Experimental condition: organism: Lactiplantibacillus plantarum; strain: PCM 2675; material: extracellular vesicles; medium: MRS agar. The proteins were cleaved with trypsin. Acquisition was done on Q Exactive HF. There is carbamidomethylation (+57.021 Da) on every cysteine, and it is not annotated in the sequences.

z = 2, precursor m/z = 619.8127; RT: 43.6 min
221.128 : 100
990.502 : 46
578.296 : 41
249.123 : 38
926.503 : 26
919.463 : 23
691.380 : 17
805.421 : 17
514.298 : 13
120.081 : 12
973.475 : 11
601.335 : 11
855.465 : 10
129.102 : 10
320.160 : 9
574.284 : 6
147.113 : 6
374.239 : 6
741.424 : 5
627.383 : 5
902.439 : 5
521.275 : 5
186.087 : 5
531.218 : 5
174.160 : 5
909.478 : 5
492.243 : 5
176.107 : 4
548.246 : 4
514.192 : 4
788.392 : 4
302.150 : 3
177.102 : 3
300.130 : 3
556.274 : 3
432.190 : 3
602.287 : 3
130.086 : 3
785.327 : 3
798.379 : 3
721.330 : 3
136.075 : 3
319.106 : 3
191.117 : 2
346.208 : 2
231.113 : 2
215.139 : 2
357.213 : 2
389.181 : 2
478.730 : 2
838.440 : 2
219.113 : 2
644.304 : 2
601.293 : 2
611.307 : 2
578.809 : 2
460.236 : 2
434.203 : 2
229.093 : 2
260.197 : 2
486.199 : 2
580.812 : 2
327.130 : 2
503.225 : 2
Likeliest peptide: TFANNLGM[Oxidation]NLK
ID confidence: very high, 99%
Mods: oxidation on M8 | Precursor mass error: -1.3 ppm | Explained intensity: 84% | Backbone bonds with an ion: 9 of 10 | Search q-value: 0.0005 | Precursor neutral mass: 1237.611 Da
Annotated peaks:
a2 221.128
y9 990.502
y5 578.296
b2 249.123
y9-CH4SO 926.503
y8 919.463
y6 691.380
y7 805.421
y5-CH4SO 514.298
imm. F 120.081
y9-NH3 973.475
y8-CH4SO 855.465
y1-H2O 129.102
b3 320.160
y1 147.113
y3 374.239
y7-CH4SO 741.424
y6-CH4SO 627.383
y8-NH3 902.439
y4 521.275
int(AN) 186.087
b5-NH3 531.218
b5 548.246
y7-NH3 788.392
b3-H2O 302.150
int(ANN) 300.130
int(NLGM[Oxidation]) 432.190
y1-NH3 130.086
int(GM[Oxidation]N) 319.106
int(FA-CO) 191.117
b2-H2O 231.113
y3-NH3 357.213
int(FA) 219.113
b6-NH3 644.304
y8 2+ 460.236
b4 434.203
int(NN) 229.093
y2 260.197